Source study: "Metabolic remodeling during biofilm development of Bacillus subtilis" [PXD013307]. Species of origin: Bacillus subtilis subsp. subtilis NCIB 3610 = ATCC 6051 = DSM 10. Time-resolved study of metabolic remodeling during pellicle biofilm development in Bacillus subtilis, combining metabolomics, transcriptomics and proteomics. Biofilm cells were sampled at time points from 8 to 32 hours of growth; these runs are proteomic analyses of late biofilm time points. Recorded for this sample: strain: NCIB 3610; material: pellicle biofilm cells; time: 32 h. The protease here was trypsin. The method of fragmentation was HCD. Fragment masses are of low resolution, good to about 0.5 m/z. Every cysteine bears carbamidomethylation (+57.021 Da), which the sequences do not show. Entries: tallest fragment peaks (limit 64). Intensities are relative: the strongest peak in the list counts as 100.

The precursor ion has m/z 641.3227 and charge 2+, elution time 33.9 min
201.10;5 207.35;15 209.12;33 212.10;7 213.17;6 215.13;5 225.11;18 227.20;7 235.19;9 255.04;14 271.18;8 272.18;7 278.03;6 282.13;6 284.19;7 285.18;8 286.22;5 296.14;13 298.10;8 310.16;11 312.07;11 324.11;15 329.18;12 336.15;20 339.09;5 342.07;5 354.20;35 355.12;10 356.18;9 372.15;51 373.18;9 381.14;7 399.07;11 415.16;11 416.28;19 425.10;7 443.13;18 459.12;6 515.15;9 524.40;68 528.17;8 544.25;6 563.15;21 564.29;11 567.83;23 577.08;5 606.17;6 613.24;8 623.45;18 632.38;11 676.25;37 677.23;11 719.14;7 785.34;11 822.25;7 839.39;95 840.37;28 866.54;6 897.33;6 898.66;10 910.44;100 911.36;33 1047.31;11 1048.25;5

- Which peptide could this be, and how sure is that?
  FSHAYLFSGPR (confidence 99%)

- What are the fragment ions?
  y8+ 910.44 | y7+ 839.39 | y9++ 524.40 | b3+ 372.15 | y6+ 676.25 | b3-H2O+ 354.20 | y8+ isotope 911.36 | y7+ isotope 840.37 | y10++ 567.83 | y5+ 563.15 | y4+ 416.28 | b4+ 443.13 | y2-NH3+ 255.04 | y3+ 329.18 | parent-H2O++ 632.38 | y6+ isotope 677.23 | y4-NH3+ 399.07 | y3-NH3+ 312.07 | a4+ 415.16 | b3-H2O+ isotope 355.12 | b2+ 235.19 | b3+ isotope 373.18 | b4-H2O+ 425.10 | y5++ 282.13 | b5+ 606.17

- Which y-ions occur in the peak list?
  y3, y4, y5, y6, y7, y8, y9 and y10.